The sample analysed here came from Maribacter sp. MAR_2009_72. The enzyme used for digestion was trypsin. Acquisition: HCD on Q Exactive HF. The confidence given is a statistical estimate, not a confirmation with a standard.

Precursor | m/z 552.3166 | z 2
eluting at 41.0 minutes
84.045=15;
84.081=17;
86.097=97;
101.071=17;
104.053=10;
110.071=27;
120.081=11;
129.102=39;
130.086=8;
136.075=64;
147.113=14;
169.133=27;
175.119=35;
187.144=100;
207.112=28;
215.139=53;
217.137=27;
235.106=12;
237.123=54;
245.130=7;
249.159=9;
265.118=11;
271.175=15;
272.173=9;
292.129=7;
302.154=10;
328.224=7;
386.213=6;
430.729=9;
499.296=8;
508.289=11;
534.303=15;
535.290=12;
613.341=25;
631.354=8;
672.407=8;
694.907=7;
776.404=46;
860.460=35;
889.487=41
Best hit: TIIYNLNPR
ID confidence: probable
Other candidates: TIIYNINPR [outside chance]
The I/L forms fit the peaks equally well.
PTMs: none
Chemical formula: C50H82N14O14
Monoisotopic mass: 1102.6135 Da
Share of listed intensity explained: 51%
Bond coverage: 7 of 8
Fragment annotation (first sequence):
84.045=15 unknown;
84.081=17 unknown;
86.097=97 L/I immonium;
101.071=17 unknown;
104.053=10 unknown;
110.071=27 unknown;
120.081=11 unknown;
129.102=39 unknown;
130.086=8 unknown;
136.075=64 Y immonium;
147.113=14 unknown;
169.133=27 unknown;
175.119=35 y1+;
187.144=100 a2+;
207.112=28 unknown;
215.139=53 b2+;
217.137=27 unknown;
235.106=12 unknown;
237.123=54 unknown;
245.130=7 unknown;
249.159=9 unknown;
265.118=11 unknown;
271.175=15 unknown;
272.173=9 y2+;
292.129=7 unknown;
302.154=10 unknown;
328.224=7 b3+;
386.213=6 y3+;
430.729=9 unknown;
499.296=8 y4+;
508.289=11 unknown;
534.303=15 unknown;
535.290=12 unknown;
613.341=25 y5+;
631.354=8 unknown;
672.407=8 unknown;
694.907=7 unknown;
776.404=46 y6+;
860.460=35 unknown;
889.487=41 y7+